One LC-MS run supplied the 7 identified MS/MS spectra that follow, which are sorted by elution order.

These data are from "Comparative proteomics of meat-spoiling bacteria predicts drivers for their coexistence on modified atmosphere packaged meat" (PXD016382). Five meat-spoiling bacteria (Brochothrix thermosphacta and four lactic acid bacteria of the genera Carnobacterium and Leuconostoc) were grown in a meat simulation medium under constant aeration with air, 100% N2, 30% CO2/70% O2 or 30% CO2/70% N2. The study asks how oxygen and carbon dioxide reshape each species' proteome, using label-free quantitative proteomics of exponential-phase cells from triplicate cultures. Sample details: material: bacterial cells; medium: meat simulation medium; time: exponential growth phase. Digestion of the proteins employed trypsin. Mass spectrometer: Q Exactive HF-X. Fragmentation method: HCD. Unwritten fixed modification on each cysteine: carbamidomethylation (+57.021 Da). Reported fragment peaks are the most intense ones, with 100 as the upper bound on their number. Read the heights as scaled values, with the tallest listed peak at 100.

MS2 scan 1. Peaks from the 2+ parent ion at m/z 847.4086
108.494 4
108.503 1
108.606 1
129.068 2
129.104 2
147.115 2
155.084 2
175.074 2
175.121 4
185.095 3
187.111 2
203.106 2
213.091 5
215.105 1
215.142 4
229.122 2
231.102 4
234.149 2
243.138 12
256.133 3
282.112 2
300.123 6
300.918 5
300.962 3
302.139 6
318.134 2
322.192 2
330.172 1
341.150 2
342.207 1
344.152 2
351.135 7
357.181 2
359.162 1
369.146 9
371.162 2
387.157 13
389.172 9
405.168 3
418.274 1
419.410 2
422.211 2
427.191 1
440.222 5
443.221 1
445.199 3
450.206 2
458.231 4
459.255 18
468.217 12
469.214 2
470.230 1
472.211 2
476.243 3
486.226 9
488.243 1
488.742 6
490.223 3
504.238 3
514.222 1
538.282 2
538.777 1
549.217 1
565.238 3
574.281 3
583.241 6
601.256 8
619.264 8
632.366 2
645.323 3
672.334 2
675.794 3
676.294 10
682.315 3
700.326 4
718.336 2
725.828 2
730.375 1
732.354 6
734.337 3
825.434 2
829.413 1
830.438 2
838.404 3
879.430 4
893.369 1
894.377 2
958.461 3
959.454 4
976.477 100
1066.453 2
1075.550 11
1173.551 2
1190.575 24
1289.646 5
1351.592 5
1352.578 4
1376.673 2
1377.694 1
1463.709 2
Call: ETSSVDVPFSADHFR
Match confidence: near certain, 99%
PTMs: none
Molecular formula: C74H108N20O26
Theoretical neutral mass: 1692.7744 Da
Identified fragments: 175.07 = internal-SS | 175.12 = y1 | 187.11 = internal-SV | 203.11 = a2 | 213.09 = b2-H2O | 215.11 = internal-VD | 231.10 = b2 | 300.12 = b3-H2O | 302.14 = internal-SVD | 318.13 = b3 | 322.19 = y2 | 387.16 = b4-H2O | 389.17 = internal-SSVD | 405.17 = b4 | 459.26 = y3 | 476.24 = a5 | 486.23 = b5-H2O | 488.74 = y8++ | 504.24 = b5 | 538.28 = y9++ | 574.28 = y4 | 601.26 = b6-H2O | 619.26 = b6 | 645.32 = y5 | 700.33 = b7-H2O | 718.34 = b7 | 732.35 = y6 | 838.40 = p-H2O++ | 879.43 = y7 | 958.46 = y8-H2O | 959.45 = y8-NH3 | 976.48 = y8 | 1075.55 = y9 | 1173.55 = y10-NH3 | 1190.58 = y10 | 1289.65 = y11 | 1376.67 = y12 | 1463.71 = y13

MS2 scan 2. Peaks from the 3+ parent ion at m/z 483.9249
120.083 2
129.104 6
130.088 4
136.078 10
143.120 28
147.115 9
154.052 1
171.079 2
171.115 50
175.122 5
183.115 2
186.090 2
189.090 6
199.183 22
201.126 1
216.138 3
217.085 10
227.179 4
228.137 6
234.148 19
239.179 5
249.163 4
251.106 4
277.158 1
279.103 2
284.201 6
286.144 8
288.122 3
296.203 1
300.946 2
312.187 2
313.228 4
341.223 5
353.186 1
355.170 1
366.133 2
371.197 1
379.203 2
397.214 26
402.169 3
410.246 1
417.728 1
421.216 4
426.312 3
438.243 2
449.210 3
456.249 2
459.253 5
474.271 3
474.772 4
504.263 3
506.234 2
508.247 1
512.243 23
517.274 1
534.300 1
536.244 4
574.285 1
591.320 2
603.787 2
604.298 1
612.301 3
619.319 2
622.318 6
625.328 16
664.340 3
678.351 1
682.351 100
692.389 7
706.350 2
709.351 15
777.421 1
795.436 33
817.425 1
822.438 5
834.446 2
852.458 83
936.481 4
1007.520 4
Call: LISEANLSYFHR
Match confidence: very likely, 90%
PTMs: none
Molecular formula: C66H100N18O19
Theoretical neutral mass: 1448.7412 Da
Identified fragments: 120.08 = immonium F | 136.08 = immonium Y | 175.12 = y1 | 199.18 = a2 | 227.18 = b2 | 296.20 = b3-H2O | 459.25 = y3 | 504.26 = y8++ | 603.79 = y10-NH3++ | 612.30 = y10++ | 622.32 = y4 | 709.35 = y5 | 822.44 = y6 | 936.48 = y7 | 1007.52 = y8
Further peaks fit a co-eluting peptide: LGLGLDYSK, 2+, precursor 483.28. Ions: 147.12 = y1 | 171.12 = b2 | 234.15 = y2 | 284.20 = b3 | 341.22 = b4 | 397.21 = y3 | 512.24 = y4 | 625.33 = y5 | 682.35 = y6 | 795.44 = y7 | 852.46 = y8

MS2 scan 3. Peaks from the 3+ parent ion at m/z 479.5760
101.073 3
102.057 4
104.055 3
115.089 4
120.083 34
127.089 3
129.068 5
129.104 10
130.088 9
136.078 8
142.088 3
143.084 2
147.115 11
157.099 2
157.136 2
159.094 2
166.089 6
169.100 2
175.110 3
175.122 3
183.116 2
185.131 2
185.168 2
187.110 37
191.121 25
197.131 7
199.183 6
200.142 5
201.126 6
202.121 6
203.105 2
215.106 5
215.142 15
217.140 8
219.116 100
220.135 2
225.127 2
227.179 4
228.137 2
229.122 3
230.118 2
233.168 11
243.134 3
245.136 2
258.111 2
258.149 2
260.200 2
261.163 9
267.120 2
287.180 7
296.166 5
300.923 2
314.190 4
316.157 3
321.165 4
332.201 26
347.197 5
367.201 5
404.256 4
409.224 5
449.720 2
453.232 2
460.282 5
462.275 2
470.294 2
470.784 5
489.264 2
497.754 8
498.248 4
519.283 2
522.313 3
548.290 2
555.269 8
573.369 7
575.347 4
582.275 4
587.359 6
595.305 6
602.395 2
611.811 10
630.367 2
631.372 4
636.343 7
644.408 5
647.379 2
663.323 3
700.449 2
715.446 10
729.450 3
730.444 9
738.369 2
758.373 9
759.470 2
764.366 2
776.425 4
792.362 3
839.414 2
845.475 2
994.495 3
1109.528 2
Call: DVIDSMEKDSGIK
Match confidence: near certain, 99%
PTMs: none
Molecular formula: C59H101N15O24S
Theoretical neutral mass: 1435.6865 Da
Identified fragments: 102.06 = immonium E | 104.06 = immonium M | 129.10 = y1-H2O | 130.09 = y1-NH3 | 147.12 = y1 | 187.11 = a2 | 215.11 = b2 | 260.20 = y2 | 404.26 = y4 | 497.75 = y9++ | 519.28 = y5 | 555.27 = y10++ | 611.81 = y11++ | 647.38 = y6 | 776.43 = y7 | 994.50 = y9 | 1109.53 = y10
Further peaks fit a co-eluting peptide: EIAALLAEK, 2+, precursor 479.29. Ions: 347.20 = y3 | 460.28 = y4 | 573.37 = y5 | 644.41 = y6 | 715.45 = y7

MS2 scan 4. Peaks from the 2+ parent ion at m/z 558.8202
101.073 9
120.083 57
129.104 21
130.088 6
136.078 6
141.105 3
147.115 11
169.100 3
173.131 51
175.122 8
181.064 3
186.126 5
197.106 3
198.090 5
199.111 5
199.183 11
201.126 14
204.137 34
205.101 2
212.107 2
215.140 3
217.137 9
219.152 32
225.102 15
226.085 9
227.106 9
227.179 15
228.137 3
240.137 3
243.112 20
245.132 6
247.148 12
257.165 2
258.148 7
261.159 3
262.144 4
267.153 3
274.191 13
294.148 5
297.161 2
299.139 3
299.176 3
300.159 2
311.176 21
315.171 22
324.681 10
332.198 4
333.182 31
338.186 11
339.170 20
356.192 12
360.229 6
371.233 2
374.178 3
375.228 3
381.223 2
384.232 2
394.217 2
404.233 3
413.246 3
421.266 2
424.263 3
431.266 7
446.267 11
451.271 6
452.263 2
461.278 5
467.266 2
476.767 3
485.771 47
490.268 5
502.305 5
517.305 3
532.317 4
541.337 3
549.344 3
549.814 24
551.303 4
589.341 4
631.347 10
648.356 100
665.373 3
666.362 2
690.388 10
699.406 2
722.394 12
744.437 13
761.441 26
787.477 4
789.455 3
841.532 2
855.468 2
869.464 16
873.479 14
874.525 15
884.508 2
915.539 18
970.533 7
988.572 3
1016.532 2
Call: QNILPFQTR
Match confidence: near certain, 99%
PTMs: none
Molecular formula: C50H81N15O14
Theoretical neutral mass: 1115.6087 Da
Identified fragments: 101.07 = a1 | 120.08 = immonium F | 175.12 = y1 | 199.18 = internal-IL-CO | 225.10 = b2-H2O | 226.09 = b2-NH3 | 227.18 = internal-IL | 228.14 = internal-NI | 243.11 = b2 | 324.68 = y5++ | 338.19 = b3-H2O | 339.17 = b3-NH3 | 381.22 = y6++ | 404.23 = y3 | 451.27 = b4-H2O | 549.81 = p-H2O++ | 551.30 = y4 | 648.36 = y5 | 761.44 = y6 | 874.53 = y7 | 988.57 = y8
Further peaks fit a co-eluting peptide: FPELNAALDK, 2+, precursor 559.31. Ions: 147.12 = y1 | 245.13 = b2 | 262.14 = y2 | 374.18 = b3 | 375.23 = y3 | 446.27 = y4 | 517.31 = y5 | 631.35 = y6 | 744.44 = y7 | 873.48 = y8 | 970.53 = y9

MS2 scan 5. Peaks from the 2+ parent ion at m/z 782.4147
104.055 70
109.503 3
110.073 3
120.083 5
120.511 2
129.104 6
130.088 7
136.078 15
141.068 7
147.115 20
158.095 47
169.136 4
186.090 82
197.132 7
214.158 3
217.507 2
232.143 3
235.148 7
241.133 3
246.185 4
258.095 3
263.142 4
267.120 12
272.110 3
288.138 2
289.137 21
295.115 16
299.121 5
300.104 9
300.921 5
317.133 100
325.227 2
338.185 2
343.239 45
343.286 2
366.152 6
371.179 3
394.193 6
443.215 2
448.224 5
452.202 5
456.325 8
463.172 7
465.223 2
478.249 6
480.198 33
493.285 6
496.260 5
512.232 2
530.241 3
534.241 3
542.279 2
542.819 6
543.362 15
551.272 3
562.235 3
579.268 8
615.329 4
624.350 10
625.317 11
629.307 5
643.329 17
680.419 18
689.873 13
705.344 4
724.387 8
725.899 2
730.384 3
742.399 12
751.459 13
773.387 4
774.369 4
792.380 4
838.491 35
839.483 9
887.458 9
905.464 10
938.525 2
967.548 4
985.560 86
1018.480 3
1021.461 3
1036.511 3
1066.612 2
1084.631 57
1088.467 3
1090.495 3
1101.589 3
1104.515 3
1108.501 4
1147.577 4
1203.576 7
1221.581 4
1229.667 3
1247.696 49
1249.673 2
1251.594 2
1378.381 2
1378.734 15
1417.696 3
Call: NAMYVFSAHSLPVK
Match confidence: near certain, 99%
PTMs: none
Molecular formula: C72H110N18O19S
Theoretical neutral mass: 1562.7915 Da
Identified fragments: 104.06 = immonium M | 110.07 = immonium H | 120.08 = immonium F | 129.10 = y1-H2O | 130.09 = y1-NH3 | 136.08 = immonium Y | 147.12 = y1 | 158.10 = a2 | 169.14 = internal-PV-CO | 186.09 = b2 | 197.13 = internal-PV | 235.15 = internal-YV-CO | 246.19 = y2 | 263.14 = internal-YV | 267.12 = internal-MY-CO | 289.14 = a3 | 295.12 = internal-MY | 299.12 = b3-H2O | 300.10 = b3-NH3 | 317.13 = b3 | 325.23 = y3-H2O | 338.19 = internal-HSL | 343.24 = y3 | 366.15 = internal-AMY | 452.20 = a4 | 456.33 = y4 | 463.17 = b4-NH3 | 465.22 = internal-AMYV | 480.20 = b4 | 493.29 = y9++ | 542.82 = y10++ | 543.36 = y5 | 551.27 = a5 | 562.24 = b5-NH3 | 579.27 = b5 | 624.35 = y11++ | 680.42 = y6 | 689.87 = y12++ | 751.46 = y7 | 838.49 = y8 | 967.55 = y9-H2O | 985.56 = y9 | 1066.61 = y10-H2O | 1084.63 = y10 | 1090.50 = b10-H2O | 1108.50 = b10 | 1203.58 = b11-H2O | 1221.58 = b11 | 1247.70 = y11 | 1378.73 = y12

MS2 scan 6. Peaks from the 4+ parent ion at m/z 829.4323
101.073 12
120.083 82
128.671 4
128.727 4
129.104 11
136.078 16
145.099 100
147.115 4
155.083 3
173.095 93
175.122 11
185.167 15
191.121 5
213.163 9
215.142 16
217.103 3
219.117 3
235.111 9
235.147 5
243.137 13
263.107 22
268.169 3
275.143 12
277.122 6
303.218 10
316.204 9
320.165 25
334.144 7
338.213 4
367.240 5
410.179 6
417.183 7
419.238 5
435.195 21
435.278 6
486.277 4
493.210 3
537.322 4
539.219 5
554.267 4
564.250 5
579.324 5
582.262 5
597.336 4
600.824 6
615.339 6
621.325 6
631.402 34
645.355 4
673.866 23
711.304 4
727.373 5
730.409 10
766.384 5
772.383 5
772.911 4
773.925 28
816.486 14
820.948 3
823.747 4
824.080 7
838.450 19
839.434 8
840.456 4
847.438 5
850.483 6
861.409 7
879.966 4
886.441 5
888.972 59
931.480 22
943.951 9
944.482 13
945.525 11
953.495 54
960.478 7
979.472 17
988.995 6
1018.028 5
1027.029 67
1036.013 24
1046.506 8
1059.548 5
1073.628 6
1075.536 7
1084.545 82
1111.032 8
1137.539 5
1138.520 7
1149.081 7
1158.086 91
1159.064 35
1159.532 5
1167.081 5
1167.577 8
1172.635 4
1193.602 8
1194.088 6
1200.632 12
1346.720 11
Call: EILSTAPGIVLEDDPATQTYPQALNCVDKR
Match confidence: very likely, 90%
PTMs: only the fixed ones
Molecular formula: C143H232N38O50S
Theoretical neutral mass: 3313.6500 Da
Identified fragments: 101.07 = immonium Q | 136.08 = immonium Y | 175.12 = y1 | 215.14 = a2 | 243.14 = b2 | 303.22 = y2 | 338.21 = b3-H2O | 597.34 = b6-H2O | 600.82 = y10++ | 615.34 = b6 | 621.33 = y16+++ | 847.44 = y14++ | 931.48 = y16++ | 989.00 = y17++ | 1046.51 = y18++ | 1111.03 = y19++ | 1159.06 = y20-NH3++ | 1167.58 = y20++ | 1200.63 = y10
Further peaks fit a co-eluting peptide: TAFDFETESLGTDKEGQPVFLR, 3+, precursor 829.75. Ions: 173.10 = b2 | 320.17 = b3 | 435.20 = b4 | 435.28 = y3 | 582.26 = b5 | 631.40 = y5 | 711.30 = b6 | 816.49 = y7 | 945.53 = y8 | 1073.63 = y9 | 1346.72 = y12

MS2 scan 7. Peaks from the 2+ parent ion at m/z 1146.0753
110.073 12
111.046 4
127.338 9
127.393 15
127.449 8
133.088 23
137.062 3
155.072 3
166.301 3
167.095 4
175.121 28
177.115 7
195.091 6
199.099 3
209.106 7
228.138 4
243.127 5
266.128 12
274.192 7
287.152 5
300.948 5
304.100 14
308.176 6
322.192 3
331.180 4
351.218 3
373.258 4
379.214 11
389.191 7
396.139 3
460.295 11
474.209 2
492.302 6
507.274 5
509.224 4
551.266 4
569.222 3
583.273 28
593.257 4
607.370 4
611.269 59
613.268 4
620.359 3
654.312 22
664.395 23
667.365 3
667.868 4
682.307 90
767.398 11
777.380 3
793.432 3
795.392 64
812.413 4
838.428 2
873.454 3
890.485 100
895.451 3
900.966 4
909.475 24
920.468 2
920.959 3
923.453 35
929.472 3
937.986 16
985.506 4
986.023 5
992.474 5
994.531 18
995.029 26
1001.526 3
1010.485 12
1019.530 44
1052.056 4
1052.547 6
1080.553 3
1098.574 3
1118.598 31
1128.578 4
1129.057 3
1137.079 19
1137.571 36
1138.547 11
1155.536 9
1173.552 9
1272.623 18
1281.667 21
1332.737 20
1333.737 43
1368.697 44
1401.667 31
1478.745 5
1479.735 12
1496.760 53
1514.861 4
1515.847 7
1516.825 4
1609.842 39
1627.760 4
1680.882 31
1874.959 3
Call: MGDIGHAIQSYVEPEGFSVVR
Match confidence: near certain, 99%
PTMs: none
Molecular formula: C101H155N27O32S
Theoretical neutral mass: 2290.1052 Da
Identified fragments: 110.07 = immonium H | 167.10 = internal-GH-CO | 175.12 = y1 | 195.09 = internal-GH | 209.11 = internal-HA | 266.13 = internal-GHA | 274.19 = y2 | 304.10 = b3 | 308.18 = internal-IGH | 322.19 = internal-HAI | 373.26 = y3 | 379.21 = internal-IGHA | 460.30 = y4 | 474.21 = b5 | 583.27 = a6 | 593.26 = b6-H2O | 607.37 = y5 | 611.27 = b6 | 654.31 = a7 | 682.31 = b7 | 767.40 = a8 | 777.38 = b8-H2O | 793.43 = y7 | 795.39 = b8 | 873.45 = y8-NH3 | 890.49 = y8 | 895.45 = a9 | 900.97 = y16-NH3++ | 909.48 = y16++ | 923.45 = b9 | 929.47 = y17-NH3++ | 937.99 = y17++ | 986.02 = y18-NH3++ | 992.47 = b10-H2O | 994.53 = y18++ | 995.03 = y18++ isotope | 1001.53 = y9-H2O | 1010.49 = b10 | 1019.53 = y9 | 1080.55 = y20++ | 1118.60 = y10 | 1137.08 = p-H2O++ | 1137.57 = p-NH3++ | 1155.54 = b11-H2O | 1173.55 = b11 | 1272.62 = b12 | 1281.67 = y11 | 1368.70 = y12 | 1401.67 = b13 | 1478.75 = y13-H2O | 1479.74 = y13-NH3 | 1496.76 = y13 | 1609.84 = y14 | 1627.76 = b15 | 1680.88 = y15 | 1874.96 = y17